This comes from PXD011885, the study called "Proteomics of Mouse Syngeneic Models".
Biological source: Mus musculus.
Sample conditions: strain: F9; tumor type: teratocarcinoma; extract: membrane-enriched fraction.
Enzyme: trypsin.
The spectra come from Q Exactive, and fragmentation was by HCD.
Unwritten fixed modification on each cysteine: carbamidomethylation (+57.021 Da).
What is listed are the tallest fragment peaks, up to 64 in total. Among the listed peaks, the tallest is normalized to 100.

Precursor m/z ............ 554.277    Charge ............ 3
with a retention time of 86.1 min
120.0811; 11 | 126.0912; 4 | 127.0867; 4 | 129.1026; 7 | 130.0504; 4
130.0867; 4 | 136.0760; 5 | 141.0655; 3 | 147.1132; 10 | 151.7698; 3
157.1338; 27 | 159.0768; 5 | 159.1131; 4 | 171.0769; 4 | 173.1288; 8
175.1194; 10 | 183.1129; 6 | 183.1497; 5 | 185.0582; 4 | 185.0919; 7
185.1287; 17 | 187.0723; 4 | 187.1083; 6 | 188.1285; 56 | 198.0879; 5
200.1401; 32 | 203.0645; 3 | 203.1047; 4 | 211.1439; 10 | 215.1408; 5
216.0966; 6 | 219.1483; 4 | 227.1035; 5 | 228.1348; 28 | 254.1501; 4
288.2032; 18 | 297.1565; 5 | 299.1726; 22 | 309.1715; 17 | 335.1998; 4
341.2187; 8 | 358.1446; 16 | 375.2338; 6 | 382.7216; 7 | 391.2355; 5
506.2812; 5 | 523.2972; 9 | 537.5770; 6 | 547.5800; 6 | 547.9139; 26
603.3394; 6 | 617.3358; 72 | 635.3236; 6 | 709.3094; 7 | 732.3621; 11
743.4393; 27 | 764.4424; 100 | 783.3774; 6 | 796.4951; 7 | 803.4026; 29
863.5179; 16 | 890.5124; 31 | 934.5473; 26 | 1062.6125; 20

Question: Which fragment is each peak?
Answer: y1 147.1132; y3 391.2355; y5 617.3358; y5++ 309.1715; y6 732.3621; y7 803.4026; b2 228.1348; b3 341.2187; y1-H2O 129.1026; y1-NH3 130.0867; a2 200.1401; internal PEM 358.1446

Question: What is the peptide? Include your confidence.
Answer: NLLTGETEADPEMIK
Match probability: 99%